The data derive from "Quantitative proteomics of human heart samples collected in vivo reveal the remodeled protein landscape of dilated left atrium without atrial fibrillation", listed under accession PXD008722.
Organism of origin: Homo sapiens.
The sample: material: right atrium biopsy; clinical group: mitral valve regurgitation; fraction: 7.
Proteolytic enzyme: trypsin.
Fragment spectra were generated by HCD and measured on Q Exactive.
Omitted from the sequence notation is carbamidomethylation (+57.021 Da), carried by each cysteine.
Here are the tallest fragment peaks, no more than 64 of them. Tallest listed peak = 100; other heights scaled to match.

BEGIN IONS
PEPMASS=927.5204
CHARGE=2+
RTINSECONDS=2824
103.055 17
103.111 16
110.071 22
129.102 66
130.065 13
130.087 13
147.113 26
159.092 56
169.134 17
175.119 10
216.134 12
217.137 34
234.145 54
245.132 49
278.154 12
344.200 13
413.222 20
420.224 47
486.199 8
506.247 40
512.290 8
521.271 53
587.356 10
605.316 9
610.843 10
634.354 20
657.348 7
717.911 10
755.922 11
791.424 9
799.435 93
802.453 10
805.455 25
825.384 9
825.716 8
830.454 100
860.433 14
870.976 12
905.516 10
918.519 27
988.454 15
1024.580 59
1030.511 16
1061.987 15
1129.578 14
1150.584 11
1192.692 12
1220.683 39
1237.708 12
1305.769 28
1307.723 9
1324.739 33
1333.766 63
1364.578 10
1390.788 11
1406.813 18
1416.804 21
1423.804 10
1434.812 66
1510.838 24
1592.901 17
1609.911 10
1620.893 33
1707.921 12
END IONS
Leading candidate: LMVSVSGRPPPVITWSK
ID confidence: very strong, 99%
Elemental formula: C85H140N22O22S
Calculated mass: 1853.0233 Da
Matched intensity: 68%
Bond coverage: 12 of 16
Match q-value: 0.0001
Organism: Homo sapiens
Observed mass: 1853.026 Da
Order not shown by the fragments: G7-R8, P9-V12
Matched peaks:
- 830.454: b8
- 1434.812: b14
- 129.102: y1-H2O
- 1333.766: b13
- 159.092: imm. W
- 234.145: y2
- 521.271: y4
- 245.132: b2
- 420.224: y3
- 1220.683: b12
- 217.137: a2
- 1620.893: b15
- 1324.739: y12
- 1305.769: a13
- 918.519: parent-H2O^2+
- 147.113: y1
- 805.455: y15^2+
- 1510.838: y14
- 1416.804: b14-H2O
- 634.354: y5
- 413.222: b4-H2O
- 1406.813: a14
- 1592.901: a15
- 344.200: b3
- 130.087: y1-NH3
- 1237.708: y11
- 1707.921: b16
- 870.976: y16^2+
- 1192.692: a12
- 216.134: y2-H2O
- 755.922: y14^2+
- 1609.911: y15
- 610.843: b12^2+
- 1423.804: y13
- 717.911: b14^2+
- 512.290: b5-H2O